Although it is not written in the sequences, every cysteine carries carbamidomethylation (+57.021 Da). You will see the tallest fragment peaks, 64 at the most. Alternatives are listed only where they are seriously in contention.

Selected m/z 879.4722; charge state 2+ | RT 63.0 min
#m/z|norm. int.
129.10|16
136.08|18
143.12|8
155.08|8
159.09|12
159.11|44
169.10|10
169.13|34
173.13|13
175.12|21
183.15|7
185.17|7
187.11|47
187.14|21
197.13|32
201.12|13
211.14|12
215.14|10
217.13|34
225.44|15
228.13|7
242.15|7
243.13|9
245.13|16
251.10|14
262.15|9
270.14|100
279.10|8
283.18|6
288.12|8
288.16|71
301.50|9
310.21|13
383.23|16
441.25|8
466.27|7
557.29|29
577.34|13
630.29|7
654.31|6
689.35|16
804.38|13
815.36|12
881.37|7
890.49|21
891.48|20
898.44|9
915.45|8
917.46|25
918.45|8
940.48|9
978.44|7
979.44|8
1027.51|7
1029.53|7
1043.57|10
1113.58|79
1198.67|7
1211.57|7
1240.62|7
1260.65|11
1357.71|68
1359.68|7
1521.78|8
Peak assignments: y6 at 689.35, y7 +D at 804.38, y8 +I at 917.46, y10 +PV at 1113.58, y10^2 at 557.29, y11 +F at 1260.65, y12 +P at 1357.71, b2 +SV at 187.11, b3 +T at 288.16, y1-18 at 129.10, y2-17 at 201.12, b2-18 at 169.10, b3-18 at 270.14, b4-18 at 383.23, a2 at 159.11, int. PV-28 at 169.13, int. LP-28 at 183.15, int. TL-28 at 187.14, int. PV at 197.13, int. LP at 211.14, int. TL at 215.14, int. PF-28 at 217.13, int. EL at 243.13, int. PF at 245.13, int. PVI at 310.21, int. PFPV at 441.25, int. PVIDND at 654.31
Hits:
* SVTLPFPVIDNDELAK - near certain
PTMs: none
Formula: C80H128N18O26
Intensity explained: 67%
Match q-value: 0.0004
Protein: Glutamate synthase large subunit (gltB, A0ABY6I6H1)
Position in protein: 558-573
Taxon: Streptomyces peucetius
Precursor neutral mass: 1756.930 Da
Order not fixed by the main ion series: S1-V2, P7-V8, N11-K16

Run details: The sample was sourced from Streptomyces peucetius subsp. caesius. Digestion of the proteins employed trypsin. Data were collected with HCD fragmentation on Q Exactive HF.